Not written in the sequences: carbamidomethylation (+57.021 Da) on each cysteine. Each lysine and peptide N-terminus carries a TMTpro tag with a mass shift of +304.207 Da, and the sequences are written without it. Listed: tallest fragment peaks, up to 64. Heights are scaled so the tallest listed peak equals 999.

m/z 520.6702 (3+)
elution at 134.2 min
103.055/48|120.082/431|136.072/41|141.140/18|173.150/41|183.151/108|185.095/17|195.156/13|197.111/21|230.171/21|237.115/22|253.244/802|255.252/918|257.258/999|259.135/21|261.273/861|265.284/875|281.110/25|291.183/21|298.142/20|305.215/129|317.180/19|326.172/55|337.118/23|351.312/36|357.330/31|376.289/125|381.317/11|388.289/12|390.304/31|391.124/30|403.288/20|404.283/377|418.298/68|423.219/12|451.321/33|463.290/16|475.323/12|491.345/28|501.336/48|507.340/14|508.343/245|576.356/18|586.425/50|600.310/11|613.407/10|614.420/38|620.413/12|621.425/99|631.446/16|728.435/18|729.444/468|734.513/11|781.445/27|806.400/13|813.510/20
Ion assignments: 451.32: y1 +K; 508.34: y2 +G; 621.43: y3 +I; 734.51: y4 +L; 404.28: b1 +V; 501.34: b2 +P; 614.42: b3 +L; 729.44: b4 +D; 376.29: a1; 586.43: a3; 305.22: cleaved tag
Candidate: VPLDPLIGK (confidence 0.99)
Molecular formula: C61[13C]14H128N12[15N]4O18; Calculated monoisotopic mass: 1558.9944 Da; Share of listed intensity explained: 22%; Bond coverage: 8 of 8; Measured neutral mass: 1558.989 Da; Order not fixed by the main ion series: none

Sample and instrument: Species: Cricetulus griseus. Experimental condition: run type: fraction series; strain: CHO-K1 GS; material: cells; extract: tryptic peptides, high pH reversed-phase fraction; fraction: fraction 3. Cleaved with trypsin. Source instrument: timsTOF Pro.